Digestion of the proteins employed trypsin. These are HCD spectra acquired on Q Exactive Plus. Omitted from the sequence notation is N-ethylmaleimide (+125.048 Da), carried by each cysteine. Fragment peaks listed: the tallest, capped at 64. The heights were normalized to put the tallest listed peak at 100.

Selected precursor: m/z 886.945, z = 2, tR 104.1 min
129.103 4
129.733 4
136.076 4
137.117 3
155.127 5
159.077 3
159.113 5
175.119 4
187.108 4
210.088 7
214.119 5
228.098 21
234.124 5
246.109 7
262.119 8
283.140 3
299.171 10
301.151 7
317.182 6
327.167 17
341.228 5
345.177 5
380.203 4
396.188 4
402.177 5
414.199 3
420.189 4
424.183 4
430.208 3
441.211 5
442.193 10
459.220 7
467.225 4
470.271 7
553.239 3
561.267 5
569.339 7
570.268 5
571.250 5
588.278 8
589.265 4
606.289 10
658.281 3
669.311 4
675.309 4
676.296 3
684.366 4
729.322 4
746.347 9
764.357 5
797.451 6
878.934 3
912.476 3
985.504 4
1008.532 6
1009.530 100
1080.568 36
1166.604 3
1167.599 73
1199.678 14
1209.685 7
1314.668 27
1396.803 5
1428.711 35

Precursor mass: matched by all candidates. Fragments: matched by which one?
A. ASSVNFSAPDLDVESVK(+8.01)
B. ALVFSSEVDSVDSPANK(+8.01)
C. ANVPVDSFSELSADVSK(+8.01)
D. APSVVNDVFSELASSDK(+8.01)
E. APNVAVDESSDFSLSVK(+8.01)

Select A (ASSVNFSAPDLDVESVK(+8.01)). The b and y ion matches total 18 for A, 1 for B, 2 for C, 1 for D and 3 for E.

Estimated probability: 0.99
Ion assignments:
m/z 137.117: y1-H2O
m/z 155.127: y1
m/z 159.077: b2
m/z 159.113: internal SV-CO
m/z 187.108: internal SV
m/z 214.119: internal VN
m/z 228.098: b3-H2O
m/z 234.124: internal NF-CO
m/z 246.109: b3
m/z 262.119: internal NF
m/z 283.140: internal SVN-H2O
m/z 301.151: internal SVN
m/z 317.182: a4
m/z 327.167: b4-H2O
m/z 341.228: y3
m/z 345.177: b4
m/z 420.189: internal NFSA
m/z 441.211: b5-H2O
m/z 442.193: b5-NH3
m/z 459.220: b5
m/z 470.271: y4
m/z 569.339: y5
m/z 588.278: b6-H2O
m/z 589.265: b6-NH3
m/z 606.289: b6
m/z 669.311: internal PDLDVE
m/z 675.309: b7-H2O
m/z 676.296: b7-NH3
m/z 684.366: y6
m/z 746.347: b8-H2O
m/z 764.357: b8
m/z 797.451: y7
m/z 912.476: y8
m/z 1009.530: y9
m/z 1080.568: y10
m/z 1167.599: y11
m/z 1314.668: y12
m/z 1428.711: y13